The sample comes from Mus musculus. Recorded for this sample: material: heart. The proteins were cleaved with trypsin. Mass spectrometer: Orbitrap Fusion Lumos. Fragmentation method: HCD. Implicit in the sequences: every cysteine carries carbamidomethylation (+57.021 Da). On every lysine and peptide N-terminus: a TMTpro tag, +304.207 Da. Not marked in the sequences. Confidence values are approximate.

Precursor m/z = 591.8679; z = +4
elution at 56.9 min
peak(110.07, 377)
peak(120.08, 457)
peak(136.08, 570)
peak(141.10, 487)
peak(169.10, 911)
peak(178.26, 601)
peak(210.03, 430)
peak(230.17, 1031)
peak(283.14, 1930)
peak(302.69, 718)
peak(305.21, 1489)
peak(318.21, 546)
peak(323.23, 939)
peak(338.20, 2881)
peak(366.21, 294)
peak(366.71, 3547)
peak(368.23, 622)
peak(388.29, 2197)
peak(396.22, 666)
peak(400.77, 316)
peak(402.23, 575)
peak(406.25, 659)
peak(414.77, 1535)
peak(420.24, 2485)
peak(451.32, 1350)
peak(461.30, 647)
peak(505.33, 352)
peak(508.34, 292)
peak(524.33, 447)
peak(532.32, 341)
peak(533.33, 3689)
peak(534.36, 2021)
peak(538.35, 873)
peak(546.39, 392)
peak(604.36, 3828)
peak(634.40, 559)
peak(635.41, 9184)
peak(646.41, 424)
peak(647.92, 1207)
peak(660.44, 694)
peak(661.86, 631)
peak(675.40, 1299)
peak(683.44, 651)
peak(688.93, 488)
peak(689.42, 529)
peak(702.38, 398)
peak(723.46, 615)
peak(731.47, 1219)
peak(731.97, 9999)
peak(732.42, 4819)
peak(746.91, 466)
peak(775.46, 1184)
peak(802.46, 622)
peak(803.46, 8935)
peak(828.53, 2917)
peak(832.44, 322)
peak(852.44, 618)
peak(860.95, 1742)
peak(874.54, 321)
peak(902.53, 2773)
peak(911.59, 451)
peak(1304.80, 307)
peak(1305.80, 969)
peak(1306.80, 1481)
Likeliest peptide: DLAAGAVPANLKPSK (99%)
Chemical formula: C88[13C]21H185N21[15N]6O29 | Intensity explained: 69% | Bond coverage: 13 of 14 | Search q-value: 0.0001 | Source protein: Microtubule-associated protein 1A (Map1a, Q9QYR6) | Precursor neutral mass: 2363.442 Da
Peak labels:
* 451.32 = y1+
* 538.35 = y2+
* 635.41 = y3+
* 318.21 = y3++
* 534.36 = y4++
* 647.92 = y6++
* 683.44 = y7++
* 731.97 = y8++
* 420.24 = b1+
* 533.33 = b2+
* 604.36 = b3+
* 675.40 = b4+
* 732.42 = b5+
* 803.46 = b6+
* 902.53 = b7+
* 723.46 = y8-NH3++
* 505.33 = a2+
* 775.46 = a6+
* 874.54 = a7+
* 141.10 = int. PA-CO
* 169.10 = int. PA
* 283.14 = int. PAN
* 396.22 = int. PANL
* 546.39 = int. LK
* 660.44 = int. NLK
* 731.47 = int. ANLK
* 828.53 = int. PANLK
* 305.21 = whole tag